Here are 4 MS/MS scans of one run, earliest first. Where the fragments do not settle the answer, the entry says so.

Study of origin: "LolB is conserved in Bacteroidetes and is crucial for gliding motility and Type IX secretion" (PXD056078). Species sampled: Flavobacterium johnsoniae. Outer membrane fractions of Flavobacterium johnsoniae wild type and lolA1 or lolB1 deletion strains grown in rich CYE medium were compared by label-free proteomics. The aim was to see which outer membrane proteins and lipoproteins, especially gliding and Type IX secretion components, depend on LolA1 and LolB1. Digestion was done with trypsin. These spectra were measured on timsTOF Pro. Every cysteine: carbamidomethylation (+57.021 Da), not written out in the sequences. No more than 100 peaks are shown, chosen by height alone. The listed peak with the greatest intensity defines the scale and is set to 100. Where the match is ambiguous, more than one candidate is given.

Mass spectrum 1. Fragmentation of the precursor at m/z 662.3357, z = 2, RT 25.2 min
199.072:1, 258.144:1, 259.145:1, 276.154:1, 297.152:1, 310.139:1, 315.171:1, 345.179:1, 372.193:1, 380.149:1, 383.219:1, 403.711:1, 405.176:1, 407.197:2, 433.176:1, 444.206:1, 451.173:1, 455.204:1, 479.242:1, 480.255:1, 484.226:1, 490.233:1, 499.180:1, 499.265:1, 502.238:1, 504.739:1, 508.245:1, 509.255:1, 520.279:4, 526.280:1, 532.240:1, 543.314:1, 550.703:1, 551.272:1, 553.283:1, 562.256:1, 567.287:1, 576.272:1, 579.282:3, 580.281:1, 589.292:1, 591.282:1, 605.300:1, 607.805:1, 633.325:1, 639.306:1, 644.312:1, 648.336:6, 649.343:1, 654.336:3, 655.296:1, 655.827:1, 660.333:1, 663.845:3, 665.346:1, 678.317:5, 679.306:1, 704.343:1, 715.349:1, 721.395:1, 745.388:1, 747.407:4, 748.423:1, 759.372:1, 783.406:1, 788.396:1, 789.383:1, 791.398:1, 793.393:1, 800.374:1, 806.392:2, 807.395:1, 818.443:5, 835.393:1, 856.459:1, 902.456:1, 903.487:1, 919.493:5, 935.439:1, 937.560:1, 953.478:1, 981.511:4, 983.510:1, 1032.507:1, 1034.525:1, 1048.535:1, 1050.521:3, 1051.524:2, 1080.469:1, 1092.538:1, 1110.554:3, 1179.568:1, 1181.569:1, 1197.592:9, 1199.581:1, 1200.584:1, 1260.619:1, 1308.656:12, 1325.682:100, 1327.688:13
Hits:
1) KSEYAVQLM[Oxidation]E[Dehydrated]K - speculative
Measured neutral mass: 1322.657 Da
Peak annotations: 258.144 [y2+] | 259.145 [y2+ iso1] | 345.179 [b3+] | 403.711 [b7++] | 405.176 [y3+] | 490.233 [b4-H2O+] | 508.245 [b4+] | 562.256 [b5-NH3+] | 579.282 [b5+] | 580.281 [b5+ iso1] | 589.292 [b10++] | 660.333 [b6-H2O+] | 745.388 [y6+] | 788.396 [b7-H2O+] | 789.383 [b7-NH3+] | 806.392 [b7+] | 807.395 [b7+ iso1] | 902.456 [b8-NH3+] | 919.493 [b8+] | 1048.535 [b9-H2O+]

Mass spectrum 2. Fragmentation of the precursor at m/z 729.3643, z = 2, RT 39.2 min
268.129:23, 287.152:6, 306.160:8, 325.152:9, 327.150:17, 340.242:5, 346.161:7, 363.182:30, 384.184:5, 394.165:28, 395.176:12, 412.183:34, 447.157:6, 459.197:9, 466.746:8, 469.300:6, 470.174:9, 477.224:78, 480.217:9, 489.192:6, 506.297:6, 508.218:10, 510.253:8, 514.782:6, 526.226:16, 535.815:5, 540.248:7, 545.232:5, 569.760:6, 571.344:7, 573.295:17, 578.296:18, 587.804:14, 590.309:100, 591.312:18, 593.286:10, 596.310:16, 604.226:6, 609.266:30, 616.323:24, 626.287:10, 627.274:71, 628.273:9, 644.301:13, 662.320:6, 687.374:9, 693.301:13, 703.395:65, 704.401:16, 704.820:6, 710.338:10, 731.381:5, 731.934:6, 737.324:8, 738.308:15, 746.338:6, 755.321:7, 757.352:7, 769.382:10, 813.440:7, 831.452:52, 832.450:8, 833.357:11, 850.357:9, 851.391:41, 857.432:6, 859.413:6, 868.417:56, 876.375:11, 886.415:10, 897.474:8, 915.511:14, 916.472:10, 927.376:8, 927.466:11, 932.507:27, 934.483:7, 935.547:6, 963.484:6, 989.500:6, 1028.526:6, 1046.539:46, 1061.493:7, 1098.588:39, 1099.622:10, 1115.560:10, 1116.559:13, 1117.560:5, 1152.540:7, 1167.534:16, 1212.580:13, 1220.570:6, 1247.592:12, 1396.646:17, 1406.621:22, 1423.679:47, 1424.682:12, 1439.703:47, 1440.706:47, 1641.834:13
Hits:
1) IN[Ammonia-loss]GGSNTQLLNGMR - fair
Measured neutral mass: 1456.714 Da
Peak annotations: 268.129 [b3+] | 306.160 [y2+] | 325.152 [b4+] | 363.182 [y3+] | 412.183 [b5+] | 477.224 [y4+] | 508.218 [b6-H2O+] | 526.226 [b6+] | 590.309 [y5+] | 591.312 [y5+ iso1] | 609.266 [b7-H2O+] | 627.274 [b7+] | 628.273 [b7+ iso1] | 703.395 [y6+] | 704.401 [y6+ iso1] | 737.324 [b8-H2O+] | 738.308 [b8-NH3+] | 831.452 [y7+] | 832.450 [y7+ iso1] | 851.391 [b9-NH3+] | 868.417 [b9+] | 932.507 [y8+] | 963.484 [b10-H2O+] | 1028.526 [y9-H2O+] | 1046.539 [y9+] | 1115.560 [y10-H2O+] | 1116.559 [y10-NH3+] | 1117.560 [y10-NH3+ iso1]

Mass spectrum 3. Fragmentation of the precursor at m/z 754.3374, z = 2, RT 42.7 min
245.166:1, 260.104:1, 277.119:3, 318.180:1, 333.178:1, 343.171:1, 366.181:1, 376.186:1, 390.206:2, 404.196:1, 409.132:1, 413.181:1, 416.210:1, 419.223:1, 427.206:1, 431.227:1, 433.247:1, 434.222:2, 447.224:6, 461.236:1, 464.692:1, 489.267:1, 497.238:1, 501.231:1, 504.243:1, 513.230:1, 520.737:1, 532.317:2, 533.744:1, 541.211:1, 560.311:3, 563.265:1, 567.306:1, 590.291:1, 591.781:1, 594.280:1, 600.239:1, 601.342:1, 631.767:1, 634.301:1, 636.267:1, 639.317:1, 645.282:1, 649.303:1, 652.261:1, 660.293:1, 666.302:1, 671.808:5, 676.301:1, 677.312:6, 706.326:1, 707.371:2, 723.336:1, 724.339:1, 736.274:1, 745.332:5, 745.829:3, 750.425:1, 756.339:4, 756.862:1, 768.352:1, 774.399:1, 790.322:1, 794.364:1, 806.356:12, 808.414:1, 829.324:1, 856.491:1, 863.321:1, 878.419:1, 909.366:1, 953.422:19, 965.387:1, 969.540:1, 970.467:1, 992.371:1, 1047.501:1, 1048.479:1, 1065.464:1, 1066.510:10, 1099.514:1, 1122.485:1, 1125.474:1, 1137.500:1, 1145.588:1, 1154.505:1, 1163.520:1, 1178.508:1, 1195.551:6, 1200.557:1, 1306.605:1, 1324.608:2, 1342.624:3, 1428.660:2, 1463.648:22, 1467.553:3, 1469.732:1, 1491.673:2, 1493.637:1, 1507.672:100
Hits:
1) AEGALNGWNM[Oxidation]GGDAK selected as M+1 - speculative
2) AEGALNGW[Oxidation]NMGGDAK selected as M+1 - speculative
The site of the modification is ambiguous.
Measured neutral mass: 1506.660 Da (M+1 peak)
Peak annotations for the first candidate: 333.178 [y3+] | 390.206 [y4+] | 447.224 [y5+] | 645.282 [y13-NH3++] | 745.332 [p-NH3++] | 745.829 [p-NH3++ iso1] | 1178.508 [y11+] | 1306.605 [y13+]

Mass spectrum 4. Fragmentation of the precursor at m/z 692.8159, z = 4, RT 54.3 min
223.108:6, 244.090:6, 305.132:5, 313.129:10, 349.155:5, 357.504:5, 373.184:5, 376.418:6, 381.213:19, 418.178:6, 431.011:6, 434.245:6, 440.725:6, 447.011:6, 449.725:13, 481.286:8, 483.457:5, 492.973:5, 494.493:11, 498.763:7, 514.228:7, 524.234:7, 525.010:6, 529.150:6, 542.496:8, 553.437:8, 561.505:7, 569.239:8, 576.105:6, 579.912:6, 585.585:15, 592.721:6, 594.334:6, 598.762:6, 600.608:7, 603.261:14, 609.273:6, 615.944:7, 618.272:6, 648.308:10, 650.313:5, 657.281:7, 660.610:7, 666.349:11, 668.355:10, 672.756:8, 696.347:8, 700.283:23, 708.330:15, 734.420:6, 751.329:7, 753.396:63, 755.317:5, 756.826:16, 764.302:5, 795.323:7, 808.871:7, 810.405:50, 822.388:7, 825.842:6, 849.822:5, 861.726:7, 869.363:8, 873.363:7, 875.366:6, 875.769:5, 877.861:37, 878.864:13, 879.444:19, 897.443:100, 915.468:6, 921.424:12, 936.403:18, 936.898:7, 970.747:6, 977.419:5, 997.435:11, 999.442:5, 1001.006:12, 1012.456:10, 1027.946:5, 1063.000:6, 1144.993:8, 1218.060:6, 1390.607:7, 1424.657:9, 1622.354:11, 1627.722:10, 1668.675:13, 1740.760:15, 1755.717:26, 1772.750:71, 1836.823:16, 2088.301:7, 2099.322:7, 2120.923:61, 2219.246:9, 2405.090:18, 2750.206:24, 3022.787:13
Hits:
1) DAFSNLPADDNSLISSSVSGSWVFSK with a calcium ion in place of two protons (+37.947 Da); the site is not settled - tentative
Measured neutral mass: 2767.234 Da
Peak annotations: 349.155 [int. FSN] | 381.213 [y3+] | 498.763 [y9++] | 648.308 [b6+] | 666.349 [y5+] | 753.396 [y6+] | 810.405 [y7+] | 879.444 [y8-H2O+] | 897.443 [y8+] | 1012.456 [y19++] | 1218.060 [y23++] | 1668.675 [b16-NH3+] | 1755.717 [b17-NH3+] | 1772.750 [b17+] | 2120.923 [y20+]